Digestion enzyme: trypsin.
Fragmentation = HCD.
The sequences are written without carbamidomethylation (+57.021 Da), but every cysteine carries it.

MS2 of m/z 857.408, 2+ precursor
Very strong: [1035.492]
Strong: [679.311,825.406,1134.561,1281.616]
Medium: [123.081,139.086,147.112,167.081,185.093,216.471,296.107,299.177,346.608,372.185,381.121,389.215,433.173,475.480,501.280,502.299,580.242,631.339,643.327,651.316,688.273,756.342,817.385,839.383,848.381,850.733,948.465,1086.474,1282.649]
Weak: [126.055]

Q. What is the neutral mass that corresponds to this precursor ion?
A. The neutral mass is 1712.801 Da, from (m/z − 1.00728) × 2.

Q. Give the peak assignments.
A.
147.11,y1
167.08,b2-H2O
185.09,b2
372.19,y3-NH3
389.22,y3
433.17,b4
502.30,y4
580.24,b5
631.34,y5
651.32,a6
679.31,b6
825.41,precursor-CH4SO^2
948.47,y8
1035.49,y9
1134.56,y10

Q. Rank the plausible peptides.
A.
- PSTM[Oxidation]FVSSTEELNQK | 99%

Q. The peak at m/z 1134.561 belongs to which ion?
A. The peak at m/z 1134.561 is assigned to y10, which represents the last 10 residues (VSSTEELNQK), charge 1+.

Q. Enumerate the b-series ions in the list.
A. b2, b4, b5 and b6.

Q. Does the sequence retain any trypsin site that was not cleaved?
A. No, none.

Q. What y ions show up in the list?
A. y1, y3, y4, y5, y8, y9 and y10.